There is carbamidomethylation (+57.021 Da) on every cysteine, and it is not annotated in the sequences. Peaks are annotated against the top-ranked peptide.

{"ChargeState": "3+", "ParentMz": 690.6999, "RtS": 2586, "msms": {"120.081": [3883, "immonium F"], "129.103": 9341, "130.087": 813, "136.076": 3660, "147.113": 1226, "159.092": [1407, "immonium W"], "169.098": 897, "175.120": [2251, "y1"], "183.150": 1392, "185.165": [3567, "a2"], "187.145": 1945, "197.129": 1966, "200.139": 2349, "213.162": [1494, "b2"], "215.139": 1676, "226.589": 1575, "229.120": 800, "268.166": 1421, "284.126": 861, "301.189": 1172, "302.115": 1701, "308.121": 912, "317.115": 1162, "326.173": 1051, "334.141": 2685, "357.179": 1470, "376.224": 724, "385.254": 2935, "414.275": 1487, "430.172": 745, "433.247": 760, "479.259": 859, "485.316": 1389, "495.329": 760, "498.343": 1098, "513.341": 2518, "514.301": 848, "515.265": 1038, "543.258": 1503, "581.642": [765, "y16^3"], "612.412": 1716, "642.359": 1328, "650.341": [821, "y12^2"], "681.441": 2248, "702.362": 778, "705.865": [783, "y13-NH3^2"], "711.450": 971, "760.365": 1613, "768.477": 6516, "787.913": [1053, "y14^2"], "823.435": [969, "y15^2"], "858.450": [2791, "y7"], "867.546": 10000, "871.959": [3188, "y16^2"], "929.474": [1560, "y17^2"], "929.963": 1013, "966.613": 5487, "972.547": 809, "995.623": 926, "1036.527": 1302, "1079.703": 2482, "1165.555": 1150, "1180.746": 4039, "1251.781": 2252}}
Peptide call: VLDPAFQGAGQKPGTEIWR
Match probability: 0.90
Mods: none
Elemental formula: C94H144N26O27
Calculated monoisotopic mass: 2069.0694 Da
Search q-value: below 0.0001
Residues whose order the peaks leave open: V1-L2, F6-Q7, G8-K12, P13-W18

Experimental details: The sample comes from Arabidopsis thaliana. Sample conditions: strain: Col-0; genotype: wild type; treatment: 15N metabolic labelling. Enzymatic digestion was performed using trypsin. MS instrument: Orbitrap Exploris 240 | fragmentation: HCD.